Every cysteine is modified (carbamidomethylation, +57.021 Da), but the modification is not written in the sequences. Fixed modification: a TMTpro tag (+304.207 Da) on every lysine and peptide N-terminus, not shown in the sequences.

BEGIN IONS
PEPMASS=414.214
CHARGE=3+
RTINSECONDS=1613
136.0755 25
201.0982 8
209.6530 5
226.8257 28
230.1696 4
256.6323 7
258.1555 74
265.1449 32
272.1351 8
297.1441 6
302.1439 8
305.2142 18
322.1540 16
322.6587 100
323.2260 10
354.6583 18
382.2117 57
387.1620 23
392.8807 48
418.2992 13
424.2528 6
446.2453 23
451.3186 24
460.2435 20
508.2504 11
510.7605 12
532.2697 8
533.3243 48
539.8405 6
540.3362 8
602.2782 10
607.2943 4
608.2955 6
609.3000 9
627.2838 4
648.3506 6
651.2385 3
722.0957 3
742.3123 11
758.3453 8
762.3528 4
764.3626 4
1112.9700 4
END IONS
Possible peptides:
#1 IDDRDM(+15.99)R, 98%
Formula: C43[13C]7H86N14[15N]2O18S
Calculated monoisotopic mass: 1239.6202 Da
Intensity explained: 53%
Backbone bonds with an ion: 4 of 6
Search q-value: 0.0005
From protein: Proline--tRNA ligase (proS, Q6MIW2)
Position in protein: 341-347
Taxon: Bdellovibrio bacteriovorus
Observed mass: 1239.620 Da
Order taken from the database: R4-D5, M6-R7
Assigned peaks: 322.1540 [y2] | 297.1441 [y4(2+)] | 354.6583 [y5(2+)] | 418.2992 [b1] | 533.3243 [b2] | 648.3506 [b3] | 460.2435 [b5(2+)] | 258.1555 [y2-CH4SO] | 265.1449 [y4-CH4SO(2+)] | 322.6587 [y5-CH4SO(2+)] | 392.8807 [precursor-CH4SO(3+)] | 305.2142 [tag ion]

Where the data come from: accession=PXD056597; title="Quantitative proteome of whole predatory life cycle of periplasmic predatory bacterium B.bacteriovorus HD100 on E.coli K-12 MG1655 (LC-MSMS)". Derived from Bdellovibrio bacteriovorus HD100. Sample conditions: strain: HD100 and K-12 MG1655; material: cell pellet; genotype: wild type; medium: Ca/HEPES buffer. Digestion was done with trypsin. Instrument = Orbitrap Fusion Lumos.